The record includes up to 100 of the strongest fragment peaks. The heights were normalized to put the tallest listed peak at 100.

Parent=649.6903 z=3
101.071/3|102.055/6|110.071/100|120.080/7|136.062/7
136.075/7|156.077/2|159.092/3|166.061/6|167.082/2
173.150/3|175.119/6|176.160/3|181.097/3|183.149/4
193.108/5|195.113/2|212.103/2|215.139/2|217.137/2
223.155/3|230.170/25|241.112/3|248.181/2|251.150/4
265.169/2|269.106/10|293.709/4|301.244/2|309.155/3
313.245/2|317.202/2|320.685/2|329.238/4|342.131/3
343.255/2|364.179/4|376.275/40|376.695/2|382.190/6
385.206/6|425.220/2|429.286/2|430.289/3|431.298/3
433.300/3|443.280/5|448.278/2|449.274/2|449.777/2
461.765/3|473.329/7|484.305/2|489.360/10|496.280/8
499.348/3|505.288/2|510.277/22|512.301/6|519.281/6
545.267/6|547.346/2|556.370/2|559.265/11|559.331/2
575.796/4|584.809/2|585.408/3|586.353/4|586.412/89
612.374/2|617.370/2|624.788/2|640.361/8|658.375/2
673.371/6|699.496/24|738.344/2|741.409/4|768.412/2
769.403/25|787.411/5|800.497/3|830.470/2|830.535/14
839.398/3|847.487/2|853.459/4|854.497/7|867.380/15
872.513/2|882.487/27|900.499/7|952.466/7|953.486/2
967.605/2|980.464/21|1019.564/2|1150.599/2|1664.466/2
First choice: (+229.16)-VNS(+79.97)QEIHMLPIK(+229.16) (0.99)
Modifications: a TMT 6/10/11-plex tag on the N-terminus, phosphorylation on S3 and a TMT 6/10/11-plex tag on K12
Elemental formula: C78[13C]8H146N19[15N]2O25PS
Monoisotopic mass: 1946.0466 Da
Protein match: Retinoic acid induced 2 (Rai2, D3ZGZ4)
Location: 644-655
Taxon: Rattus norvegicus
Order not fixed by the main ion series: S3-Q4
Fragment matches:
| m/z | ion |
|---|---|
| 101.07 | imm Q |
| 102.06 | imm E |
| 110.07 | imm H |
| 223.16 | internal IH-CO |
| 230.17 | whole tag |
| 241.11 | internal HM-CO |
| 251.15 | internal IH |
| 269.11 | internal HM |
| 293.71 | y(3)(2+) |
| 301.24 | a(1) |
| 329.24 | b(1) |
| 376.28 | y(1) |
| 382.19 | internal IHM |
| 443.28 | b(2) |
| 484.31 | y(6)(2+) |
| 489.36 | y(2) |
| 510.28 | b(7)-H3PO4(2+) |
| 512.30 | b(3)-H3PO4 |
| 559.27 | b(7)(2+) |
| 575.80 | b(8)-H3PO4(2+) |
| 586.41 | y(3) |
| 624.79 | b(8)(2+) |
| 640.36 | b(4)-H3PO4 |
| 699.50 | y(4) |
| 738.34 | b(4) |
| 769.40 | b(5)-H3PO4 |
| 830.54 | y(5) |
| 867.38 | b(5) |
| 882.49 | b(6)-H3PO4 |
| 952.47 | a(6) |
| 980.46 | b(6) |

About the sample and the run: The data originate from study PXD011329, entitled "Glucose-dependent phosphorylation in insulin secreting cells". The sample is from Rattus norvegicus. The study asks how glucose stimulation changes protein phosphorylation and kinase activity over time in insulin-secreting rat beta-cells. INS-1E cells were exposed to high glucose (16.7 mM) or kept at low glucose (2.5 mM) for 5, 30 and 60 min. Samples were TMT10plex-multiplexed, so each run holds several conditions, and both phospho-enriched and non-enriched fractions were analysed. The sample: strain: INS-1E; material: cell lysate; medium: Krebs-Ringer bicarbonate HEPES buffer; extract: TiO2 phosphopeptide-enriched; multiplexed conditions: high glucose 16.7 mM and low glucose 2.5 mM at 5, 30 and 60 min. Proteins were digested with trypsin. Spectrometer: LTQ Orbitrap Elite.